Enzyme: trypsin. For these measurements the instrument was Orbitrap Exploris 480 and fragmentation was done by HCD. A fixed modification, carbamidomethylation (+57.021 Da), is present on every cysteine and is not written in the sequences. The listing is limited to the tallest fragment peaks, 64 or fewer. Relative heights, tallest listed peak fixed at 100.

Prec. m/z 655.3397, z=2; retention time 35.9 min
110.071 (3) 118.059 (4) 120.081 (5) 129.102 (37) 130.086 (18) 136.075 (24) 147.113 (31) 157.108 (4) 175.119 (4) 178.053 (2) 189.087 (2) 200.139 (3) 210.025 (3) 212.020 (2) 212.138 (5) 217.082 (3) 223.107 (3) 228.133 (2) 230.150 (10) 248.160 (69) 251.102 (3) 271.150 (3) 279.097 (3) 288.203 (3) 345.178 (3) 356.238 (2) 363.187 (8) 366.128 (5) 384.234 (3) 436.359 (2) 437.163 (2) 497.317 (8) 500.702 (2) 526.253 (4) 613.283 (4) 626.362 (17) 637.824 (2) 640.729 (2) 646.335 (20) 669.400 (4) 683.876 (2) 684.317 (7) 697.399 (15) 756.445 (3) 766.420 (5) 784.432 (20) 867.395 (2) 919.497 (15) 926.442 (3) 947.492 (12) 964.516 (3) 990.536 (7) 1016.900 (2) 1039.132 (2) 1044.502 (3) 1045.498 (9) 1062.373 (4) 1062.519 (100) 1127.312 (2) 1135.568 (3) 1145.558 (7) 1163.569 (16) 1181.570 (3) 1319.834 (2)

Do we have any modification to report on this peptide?
No reportable modification.

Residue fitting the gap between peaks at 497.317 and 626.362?
The gap amounts to 129.045; the matching residue is glutamate (E) at residue mass 129.043.

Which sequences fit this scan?
1. RNILEASYDTK (secure, 99%)

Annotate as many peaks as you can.
y1+ 147.113 | y2+ 248.160 | y3+ 363.187 | y4+ 526.253 | y5+ 613.283 | y6+ 684.317 | y8+ 926.442 | b2+ 271.150 | b3+ 384.234 | b4+ 497.317 | b5+ 626.362 | b6+ 697.399 | b7+ 784.432 | b8+ 947.492 | b9+ 1062.519 | b10+ 1163.569 | y1-H2O+ 129.102 | y1-NH3+ 130.086 | y2-H2O+ 230.150 | y3-H2O+ 345.178 | y10-H2O+ 1135.568 | b7-H2O+ 766.420 | b9-H2O+ 1044.502 | b9-NH3+ 1045.498 | b10-H2O+ 1145.558 | a3+ 356.238 | a6+ 669.400 | a8+ 919.497 | parent-H2O++ 646.335 | int DT-CO 189.087 | int NI-CO 200.139 | int DT 217.082 | int SY-CO 223.107 | int NI 228.133 | int SY 251.102 | int YD 279.097 | int SYD 366.128 | int ASYD 437.163 | imm Y 136.075

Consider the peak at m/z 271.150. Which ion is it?
The ion at m/z 271.150 is b2+, corresponding to the first 2 residues (RN), charge 1+.

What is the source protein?
Beta-conglycinin alpha subunit 1 (CG-3, P0DO16, Glycine max), residues 339 to 349; the same sequence is also encoded elsewhere (other genes: 5).

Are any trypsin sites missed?
1 skipped, after R1.